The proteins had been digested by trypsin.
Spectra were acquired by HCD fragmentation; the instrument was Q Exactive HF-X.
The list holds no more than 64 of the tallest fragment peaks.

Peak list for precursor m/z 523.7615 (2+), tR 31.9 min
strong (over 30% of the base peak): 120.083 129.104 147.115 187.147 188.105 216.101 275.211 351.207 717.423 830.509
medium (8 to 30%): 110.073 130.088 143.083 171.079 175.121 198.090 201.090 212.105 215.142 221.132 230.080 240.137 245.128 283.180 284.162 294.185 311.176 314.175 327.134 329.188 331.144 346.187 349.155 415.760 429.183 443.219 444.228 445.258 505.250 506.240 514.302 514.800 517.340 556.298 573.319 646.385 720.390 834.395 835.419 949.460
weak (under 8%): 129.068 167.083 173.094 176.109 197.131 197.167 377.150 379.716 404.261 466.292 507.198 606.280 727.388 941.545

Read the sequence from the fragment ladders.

A precursor at m/z 523.7615 with charge 2+ means a neutral mass of 1045.508 Da.

From a start of water plus a proton (19.018), the y ions read from the C-terminal end:
y1 175.121: +156.103 = R
y3 346.187: +171.066 = perhaps G + N (order unknown)
y4 445.258: +99.071 = V
y5 573.319: +128.061 = Q
y6 720.390: +147.071 = F
y7 835.419: +115.029 = D
y8 949.460: +114.041 = N
Delta (MH+ - last y): 97.06 = P

b fragments, read from the N-terminus, starting with one proton (1.007):
b2 212.105: +211.098 = perhaps N + P (order unknown)
b3 327.134: +115.029 = D

Reading, N- to C-terminus: PNDFQV{171.066}R (unresolved stretches are given as masses).

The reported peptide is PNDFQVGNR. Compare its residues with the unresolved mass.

- GN: calculated 171.064, observed 171.066
Calculated mass 1045.494 Da; observed 1045.508 Da.

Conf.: 99%
Interpreted peaks: 120.083 (immonium F) | 175.121 (y1) | 212.105 (b2) | 327.134 (b3) | 346.187 (y3) | 445.258 (y4) | 573.319 (y5) | 720.390 (y6) | 835.419 (y7) | 949.460 (y8)